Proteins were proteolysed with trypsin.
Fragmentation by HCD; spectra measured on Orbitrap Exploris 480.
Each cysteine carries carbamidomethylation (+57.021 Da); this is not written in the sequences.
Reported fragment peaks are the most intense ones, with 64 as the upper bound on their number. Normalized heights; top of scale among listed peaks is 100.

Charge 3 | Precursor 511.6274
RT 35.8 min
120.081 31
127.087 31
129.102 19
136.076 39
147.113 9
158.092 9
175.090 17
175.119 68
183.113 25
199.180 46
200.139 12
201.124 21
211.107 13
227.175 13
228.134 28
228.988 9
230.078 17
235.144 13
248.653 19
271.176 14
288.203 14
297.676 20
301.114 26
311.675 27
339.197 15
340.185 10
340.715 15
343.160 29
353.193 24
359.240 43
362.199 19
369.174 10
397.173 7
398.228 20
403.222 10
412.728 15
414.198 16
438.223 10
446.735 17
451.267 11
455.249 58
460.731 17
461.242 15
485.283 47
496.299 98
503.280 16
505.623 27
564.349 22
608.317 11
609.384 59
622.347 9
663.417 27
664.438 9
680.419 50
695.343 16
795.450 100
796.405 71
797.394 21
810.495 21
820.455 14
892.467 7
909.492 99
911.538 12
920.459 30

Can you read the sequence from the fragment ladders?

A precursor at m/z 511.6274 with charge 3+ means a neutral mass of 1531.860 Da.

y ions in order from the C-terminus, measured from water plus a proton (19.018):
y1 175.119: +156.101 = R
y2 288.203: +113.084 = L/I
y3 451.267: +163.064 = Y
y4 564.349: +113.082 = L/I
y5 663.417: +99.068 = V
y6 810.495: +147.078 = F
y7 911.538: +101.043 = T
Gap between the last y ion and the whole peptide (MH+): 621.33 = residues left unassigned

b ions, from the N-terminus, starting at a proton (1.007):
b? 485.283: +484.276 = residues left unassigned
b? 622.347: +137.064 = H

Combined: [484.276]HTFVLYLR. These steps give only the mass of each gap. Any L could be I.

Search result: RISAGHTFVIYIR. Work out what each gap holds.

RISAG accounts for the 484.276 gap (calc. 484.276).
Its calculated mass is 1531.862 Da, and the precursor gives 1531.860.

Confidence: 99%
Fragment matches:
- imm F, 120.08
- b2-NH3²⁺, 127.09
- imm Y, 136.08
- y1-NH3, 158.09
- y1, 175.12
- y2-NH3, 271.18
- y2, 288.20
- b6²⁺, 311.68
- b7-H2O²⁺, 353.19
- b7²⁺, 362.20
- y3, 451.27
- b5, 485.28
- p-H2O³⁺, 505.62
- y4, 564.35
- b6, 622.35
- y5, 663.42
- y6, 810.50
- y7, 911.54